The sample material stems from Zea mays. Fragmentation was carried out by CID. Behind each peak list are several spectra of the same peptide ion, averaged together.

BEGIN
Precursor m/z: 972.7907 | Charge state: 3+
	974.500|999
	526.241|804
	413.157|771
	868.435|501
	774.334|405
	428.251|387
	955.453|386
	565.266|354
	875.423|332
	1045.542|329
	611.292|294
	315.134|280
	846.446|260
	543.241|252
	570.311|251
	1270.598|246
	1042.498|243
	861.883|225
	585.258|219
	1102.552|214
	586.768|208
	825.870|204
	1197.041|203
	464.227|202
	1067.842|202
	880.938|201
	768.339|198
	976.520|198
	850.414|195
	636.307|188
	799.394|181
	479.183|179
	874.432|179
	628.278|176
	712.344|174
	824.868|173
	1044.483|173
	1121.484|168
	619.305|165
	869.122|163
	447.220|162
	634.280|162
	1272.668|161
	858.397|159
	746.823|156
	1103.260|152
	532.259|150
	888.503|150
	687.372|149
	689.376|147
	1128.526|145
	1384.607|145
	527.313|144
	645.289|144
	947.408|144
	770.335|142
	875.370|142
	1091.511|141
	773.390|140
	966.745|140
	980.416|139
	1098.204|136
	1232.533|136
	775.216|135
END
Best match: DPAEIPWGNFGAEYVVESSGVFTTTDK
Estimated probability: 90%
Lower-ranked matches: none close
Theoretical neutral mass: 2915.3501 Da
Order taken from the database: D1-E4, P6-N9, F10-E13, Y14-V15, V16-E17, G20-V21, T24-K27
Marked peaks:
ion	m/z
y4	464.227
y5	565.266
y6	712.344
y8	868.435
y9	955.453
y10	1042.498
y12	1270.598
b4	413.157
b5	526.241
b9	980.416
b13	1384.607
y4-NH3	447.220
y8-H2O	850.414
y16-NH3++	858.397
precursor-H2O+++	966.745